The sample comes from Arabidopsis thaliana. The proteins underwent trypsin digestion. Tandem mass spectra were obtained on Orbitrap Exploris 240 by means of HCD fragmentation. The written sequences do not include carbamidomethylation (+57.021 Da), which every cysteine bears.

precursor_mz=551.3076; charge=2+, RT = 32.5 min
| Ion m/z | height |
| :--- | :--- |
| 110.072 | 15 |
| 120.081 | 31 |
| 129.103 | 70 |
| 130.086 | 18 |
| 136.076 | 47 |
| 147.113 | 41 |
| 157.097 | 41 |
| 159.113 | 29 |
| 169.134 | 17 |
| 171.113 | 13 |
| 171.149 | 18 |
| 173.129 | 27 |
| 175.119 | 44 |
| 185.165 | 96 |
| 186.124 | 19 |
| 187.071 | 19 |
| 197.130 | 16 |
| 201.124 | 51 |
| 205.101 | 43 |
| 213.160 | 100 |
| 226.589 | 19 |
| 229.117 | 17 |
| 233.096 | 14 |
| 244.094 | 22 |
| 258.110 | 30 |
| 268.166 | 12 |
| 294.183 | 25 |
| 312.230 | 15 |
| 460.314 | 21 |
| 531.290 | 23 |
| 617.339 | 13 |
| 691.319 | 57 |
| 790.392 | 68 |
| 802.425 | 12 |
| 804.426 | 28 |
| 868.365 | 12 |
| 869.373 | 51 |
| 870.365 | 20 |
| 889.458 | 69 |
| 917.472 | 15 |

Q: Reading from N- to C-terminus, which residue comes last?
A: Arginine, written R.

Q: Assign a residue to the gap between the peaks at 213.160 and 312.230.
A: That is a gap of 99.070, so it matches valine (V) (residue mass 99.068).

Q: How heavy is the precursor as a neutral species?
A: Using (m/z − 1.00728) × 2, the mass is 1100.601 Da.

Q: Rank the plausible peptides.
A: VLVVCGEGLR
Certainty: firm

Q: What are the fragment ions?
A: 175.119 = y1+ | 185.165 = a2+ | 213.160 = b2+ | 244.094 = internal GEG | 312.230 = b3+ | 531.290 = y5+ | 691.319 = y6+ | 790.392 = y7+ | 889.458 = y8+

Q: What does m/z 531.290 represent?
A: m/z 531.290 is due to y5+, that is, the last 5 residues (GEGLR), charge 1+.

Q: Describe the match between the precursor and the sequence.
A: Theoretical m/z = 551.3079, thus error = -0.5 ppm.

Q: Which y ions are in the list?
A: y1, y5, y6, y7 and y8.